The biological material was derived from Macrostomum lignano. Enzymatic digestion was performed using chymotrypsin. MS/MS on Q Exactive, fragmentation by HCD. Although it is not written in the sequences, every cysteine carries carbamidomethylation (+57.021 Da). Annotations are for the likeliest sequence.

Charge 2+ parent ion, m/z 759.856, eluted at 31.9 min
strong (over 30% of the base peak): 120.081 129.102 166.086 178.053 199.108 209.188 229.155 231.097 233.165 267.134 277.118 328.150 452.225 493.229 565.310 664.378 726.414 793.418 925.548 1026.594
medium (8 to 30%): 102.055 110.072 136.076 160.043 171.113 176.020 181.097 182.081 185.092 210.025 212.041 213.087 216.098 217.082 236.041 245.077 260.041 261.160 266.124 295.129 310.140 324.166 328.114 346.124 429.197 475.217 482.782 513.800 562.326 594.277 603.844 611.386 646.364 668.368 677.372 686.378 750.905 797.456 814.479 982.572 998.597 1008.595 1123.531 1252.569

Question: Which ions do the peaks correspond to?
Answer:
ion	m/z
imm. E	102.055
imm. H	110.072
imm. F	120.081
y1	166.086
y2	267.134
b3	324.166
internal-TDE-H2O	328.114
internal-TDE	346.124
b4	452.225
b5	565.310
b6-H2O	646.364
b6	664.378
b7	793.418
b10	1123.531
b11	1252.569

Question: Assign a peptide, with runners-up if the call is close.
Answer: SVHQLVENTDETF - 0.99